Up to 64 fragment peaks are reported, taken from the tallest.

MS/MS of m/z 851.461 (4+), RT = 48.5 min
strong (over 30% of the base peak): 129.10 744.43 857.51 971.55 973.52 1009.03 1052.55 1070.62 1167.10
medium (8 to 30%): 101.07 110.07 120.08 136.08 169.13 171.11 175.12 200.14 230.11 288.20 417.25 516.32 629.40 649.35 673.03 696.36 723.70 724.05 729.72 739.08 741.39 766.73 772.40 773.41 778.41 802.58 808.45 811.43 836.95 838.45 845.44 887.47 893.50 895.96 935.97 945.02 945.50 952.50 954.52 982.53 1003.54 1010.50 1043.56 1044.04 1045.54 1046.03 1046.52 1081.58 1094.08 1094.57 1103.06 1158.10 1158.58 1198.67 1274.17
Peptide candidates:
1. KGEEIEKIRQYLQGLCGASTQVNIDIVEIR (0.99)
Mods: none; Calculated monoisotopic mass: 3401.7977 Da; Bonds covered: 16 of 29; Protein: Small ribosomal subunit protein uS3 (rpsC, B2UMT3); Position in protein: 80-109; Observed mass: 3401.815 Da
Assigned peaks:
101.07  immonium Q
136.08  immonium Y
171.11  internal GL
175.12  y1
230.11  internal TQ
288.20  y2
417.25  y3
516.32  y4
629.40  y5
649.35  b17+++
673.03  b18+++
744.43  y6
778.41  b21+++
808.45  b13++
811.43  b22+++
836.95  b14++
857.51  y7
893.50  b15++
954.52  y8-NH3
971.55  y8
973.52  b17++
1009.03  b18++
1044.04  b19-NH3++
1052.55  b19++
1070.62  y9
1094.08  b20-H2O++
1094.57  b20-NH3++
1103.06  b20++
1158.10  b21-H2O++
1158.58  b21-NH3++
1167.10  b21++

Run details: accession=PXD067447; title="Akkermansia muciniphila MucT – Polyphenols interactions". This sample is of Akkermansia muciniphila ATCC BAA-835 origin. Sample details: strain: MucT (ATCC BAA-835); material: cells; medium: basal medium; treatment: vehicle control; time: 12 h. Proteolysis: trypsin. Spectra were acquired by HCD fragmentation; the instrument was Orbitrap Exploris 480.